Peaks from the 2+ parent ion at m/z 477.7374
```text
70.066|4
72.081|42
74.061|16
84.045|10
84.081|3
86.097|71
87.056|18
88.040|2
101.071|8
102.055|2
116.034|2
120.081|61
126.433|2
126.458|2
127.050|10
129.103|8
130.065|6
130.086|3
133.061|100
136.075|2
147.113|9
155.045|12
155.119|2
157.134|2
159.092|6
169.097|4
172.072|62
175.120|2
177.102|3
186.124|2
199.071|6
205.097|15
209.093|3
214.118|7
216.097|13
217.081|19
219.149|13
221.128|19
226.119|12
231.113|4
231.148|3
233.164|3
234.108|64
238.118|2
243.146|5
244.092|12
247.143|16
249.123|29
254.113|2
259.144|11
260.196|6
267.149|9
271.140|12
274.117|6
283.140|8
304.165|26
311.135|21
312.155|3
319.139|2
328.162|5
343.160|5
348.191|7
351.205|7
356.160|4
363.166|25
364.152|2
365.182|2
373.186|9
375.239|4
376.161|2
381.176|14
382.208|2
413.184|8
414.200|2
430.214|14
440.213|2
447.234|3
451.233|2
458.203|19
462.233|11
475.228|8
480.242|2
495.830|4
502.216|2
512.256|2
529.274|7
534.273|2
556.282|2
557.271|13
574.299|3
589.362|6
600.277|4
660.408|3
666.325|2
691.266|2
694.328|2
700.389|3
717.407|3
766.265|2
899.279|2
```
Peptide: GNVGFVFTN (99%)
Modified residues: none | Precursor error: -0.5 ppm | Explained intensity: 67% | Bonds covered: 7 of 8 | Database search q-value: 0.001 | Organism: Sordaria macrospora | Cleavage: one end was not made by the enzyme
Peak identities: {"133.061": "y1 +N", "234.108": "y2 +T", "381.176": "y3 +F", "480.242": "y4 +V", "172.072": "b2 +GN", "271.140": "b3 +V", "328.162": "b4 +G", "475.228": "b5 +F", "574.299": "b6 +V", "116.034": "y1-NH3", "216.097": "y2-H2O", "217.081": "y2-NH3", "363.166": "y3-H2O", "364.152": "y3-NH3", "462.233": "y4-H2O", "666.325": "y6-H2O", "155.045": "b2-NH3", "254.113": "b3-NH3", "311.135": "b4-NH3", "458.203": "b5-NH3", "556.282": "b6-H2O", "557.271": "b6-NH3", "243.146": "a3", "447.234": "a5", "177.102": "GF-CO internal", "186.124": "NV-CO internal", "205.097": "GF internal", "214.118": "NV internal", "219.149": "FV-CO internal", "221.128": "FT-CO internal", "231.113": "FT-H2O internal", "247.143": "FV internal", "249.123": "FT internal", "304.165": "VGF internal", "348.191": "VFT internal", "451.233": "GFVF internal", "72.081": "imm(V)", "74.061": "imm(T)", "87.056": "imm(N)", "120.081": "imm(F)"}

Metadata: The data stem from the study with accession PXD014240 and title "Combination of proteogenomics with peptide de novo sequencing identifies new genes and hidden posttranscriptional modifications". The specimen is from Sordaria macrospora. Experimental condition: strain: R19027 (wild type); genotype: wild type; genome: PRJNA391581; material: mycelium; time: 7 days; medium: BMM liquid medium; method: trypsin digestion, pH 8. For digestion, trypsin was used.